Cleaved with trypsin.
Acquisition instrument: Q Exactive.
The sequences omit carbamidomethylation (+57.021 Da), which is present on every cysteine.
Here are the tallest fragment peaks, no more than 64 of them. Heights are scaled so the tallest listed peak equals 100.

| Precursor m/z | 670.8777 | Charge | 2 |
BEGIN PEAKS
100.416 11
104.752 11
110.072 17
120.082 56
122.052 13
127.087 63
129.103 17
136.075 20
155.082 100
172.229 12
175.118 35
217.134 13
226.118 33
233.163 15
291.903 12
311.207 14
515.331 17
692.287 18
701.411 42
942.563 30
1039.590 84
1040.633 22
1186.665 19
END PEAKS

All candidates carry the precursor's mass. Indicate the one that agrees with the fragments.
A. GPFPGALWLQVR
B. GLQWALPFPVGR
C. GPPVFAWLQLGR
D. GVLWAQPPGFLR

A (GPFPGALWLQVR).

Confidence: 0.99
Matched peaks: 175.118 = y1 +R | 515.331 = y4 +LQV | 701.411 = y5 +W | 942.563 = y8 +GAL | 1039.590 = y9 +P | 1186.665 = y10 +F | 155.082 = b2 +GP | 127.087 = a2 | 226.118 = internal PGA | 120.082 = imm. F